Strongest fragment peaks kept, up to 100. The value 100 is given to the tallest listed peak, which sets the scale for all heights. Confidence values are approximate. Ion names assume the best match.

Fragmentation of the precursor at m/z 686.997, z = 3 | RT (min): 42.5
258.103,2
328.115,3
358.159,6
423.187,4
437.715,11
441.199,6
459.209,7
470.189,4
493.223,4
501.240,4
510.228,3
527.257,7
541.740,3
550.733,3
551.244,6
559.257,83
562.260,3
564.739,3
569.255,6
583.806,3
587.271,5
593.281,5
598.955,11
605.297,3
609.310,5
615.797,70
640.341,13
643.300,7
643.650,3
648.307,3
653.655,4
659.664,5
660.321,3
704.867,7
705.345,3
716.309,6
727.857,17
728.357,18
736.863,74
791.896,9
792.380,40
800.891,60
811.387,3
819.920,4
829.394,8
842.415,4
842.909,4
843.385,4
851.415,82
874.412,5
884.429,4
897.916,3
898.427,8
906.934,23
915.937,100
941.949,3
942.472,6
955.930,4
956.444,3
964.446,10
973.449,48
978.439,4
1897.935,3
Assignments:
510.228,y_4
609.310,y_5
874.412,y_7
437.715,y_7^2
559.257,y_9^2
615.797,y_10^2
736.863,y_12^2
800.891,y_13^2
851.415,y_14^2
915.937,y_15^2
973.449,y_16^2
358.159,b_3
459.209,b_4
587.271,b_5
716.309,b_6
829.394,b_7
942.472,b_8
527.257,y_9-CH4SO^2
704.867,y_12-CH4SO^2
727.857,y_12-H2O^2
728.357,y_12-NH3^2
791.896,y_13-H2O^2
792.380,y_13-NH3^2
842.415,y_14-H2O^2
842.909,y_14-NH3^2
906.934,y_15-H2O^2
964.446,y_16-H2O^2
441.199,b_4-H2O
569.255,b_5-H2O
811.387,b_7-H2O
Best match: LDETQELINEHQVM(+15.99)STR, high
Calculated mass: 2057.9688 Da; Share of listed intensity explained: 84%; Neutral mass: 2057.969 Da; Residues whose order the peaks leave open: N9-E10, H11-Q12, M14-R17

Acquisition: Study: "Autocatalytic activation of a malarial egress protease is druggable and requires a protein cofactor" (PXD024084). The sample is from Plasmodium falciparum 3D7. Experimental condition: material: schizonts (in human erythrocytes); extract: anti-HA immunoprecipitate, SDS-PAGE gel band; fraction: gel band I. Enzymatic digestion was performed using trypsin. Instrument: Orbitrap Fusion Lumos, CID.